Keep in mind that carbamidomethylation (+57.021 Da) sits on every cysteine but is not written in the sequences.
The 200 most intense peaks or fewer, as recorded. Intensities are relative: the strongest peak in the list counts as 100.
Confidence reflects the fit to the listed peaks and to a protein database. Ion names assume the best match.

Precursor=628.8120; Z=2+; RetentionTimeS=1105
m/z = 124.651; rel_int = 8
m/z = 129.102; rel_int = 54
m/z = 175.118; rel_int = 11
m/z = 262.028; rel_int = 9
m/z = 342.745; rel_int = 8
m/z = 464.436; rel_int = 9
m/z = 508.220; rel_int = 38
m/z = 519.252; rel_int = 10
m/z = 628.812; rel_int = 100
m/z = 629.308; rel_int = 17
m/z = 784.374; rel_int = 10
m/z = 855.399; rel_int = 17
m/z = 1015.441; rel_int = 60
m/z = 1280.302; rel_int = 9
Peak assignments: 175.118 [y1] | 519.252 [y4] | 784.374 [y6] | 855.399 [y7] | 1015.441 [y8] | 508.220 [y8(2+)] | 628.812 [precursor(2+)] | 629.308 [precursor(2+) isotope]
Sequence: KICAQHEQSR
Match confidence: confident
Mods: only the fixed ones | Calculated monoisotopic mass: 1255.6092 Da | Share of listed intensity explained: 73% | Cleavages seen: 5 of 9 | Species: Homo sapiens | Stretches of unproven order: K1-I2, Q5-H6, E7-S9

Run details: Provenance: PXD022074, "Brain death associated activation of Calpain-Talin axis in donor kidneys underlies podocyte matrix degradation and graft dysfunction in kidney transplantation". The sample material stems from Homo sapiens. Sample conditions: run type: fraction series; material: kidney cortex biopsy, pooled; fraction: gel slice 15. The sample was digested using trypsin. Mass spectrometer: Q Exactive HF.